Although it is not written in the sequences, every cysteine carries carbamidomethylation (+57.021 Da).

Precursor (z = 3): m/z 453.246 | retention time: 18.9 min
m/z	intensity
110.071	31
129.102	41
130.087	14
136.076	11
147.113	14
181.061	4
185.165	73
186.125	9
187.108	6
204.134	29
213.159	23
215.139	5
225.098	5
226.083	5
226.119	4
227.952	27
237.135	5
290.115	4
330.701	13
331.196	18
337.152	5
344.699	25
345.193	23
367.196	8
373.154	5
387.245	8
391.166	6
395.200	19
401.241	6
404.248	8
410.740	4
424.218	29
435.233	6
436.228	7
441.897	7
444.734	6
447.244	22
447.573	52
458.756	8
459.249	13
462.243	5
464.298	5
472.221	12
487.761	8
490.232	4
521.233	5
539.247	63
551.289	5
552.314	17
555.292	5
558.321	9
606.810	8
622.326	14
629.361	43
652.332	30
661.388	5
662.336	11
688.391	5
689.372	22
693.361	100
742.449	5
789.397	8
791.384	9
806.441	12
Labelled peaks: [(147.113, "y1"), (204.134, "y2"), (367.196, "y3"), (424.218, "y4"), (539.247, "y5"), (652.332, "y6"), (789.397, "y7"), (395.200, "y7²⁺"), (444.734, "y8²⁺"), (558.321, "y10²⁺"), (129.102, "y1-H2O"), (130.087, "y1-NH3"), (186.125, "y2-H2O"), (187.108, "y2-NH3"), (606.810, "y11-NH3²⁺"), (225.098, "b2-H2O"), (226.083, "b2-NH3"), (552.314, "b5-NH3"), (688.391, "b6-H2O"), (689.372, "b6-NH3"), (344.699, "b6-H2O²⁺"), (345.193, "b6-NH3²⁺"), (401.241, "b7-H2O²⁺"), (458.756, "b8-H2O²⁺"), (459.249, "b8-NH3²⁺"), (487.761, "b9-NH3²⁺"), (447.244, "p-H2O³⁺"), (447.573, "p-NH3³⁺"), (237.135, "int. VH"), (464.298, "int. KVVH"), (110.071, "H immonium"), (136.076, "Y immonium")]
ID: QNKVVHIN[Deamidated]GYGK
Match probability: 99%
Close rivals: n/a
Calculated monoisotopic mass: 1356.7150 Da | Intensity explained: 55% | Bond coverage: 9 of 11 | From protein: Dihydrolipoyl dehydrogenase (DLD, G5C2C6) | Measured neutral mass: 1356.716 Da | Residues the ladder does not order: Q1-N2, K3-V4

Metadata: Species in the dataset: Mus musculus and Heterocephalus glaber. Sample details: extract: in-gel tryptic digest. Proteins were proteolysed with trypsin. Mass spectrometer Orbitrap Exploris 480, fragmentation HCD.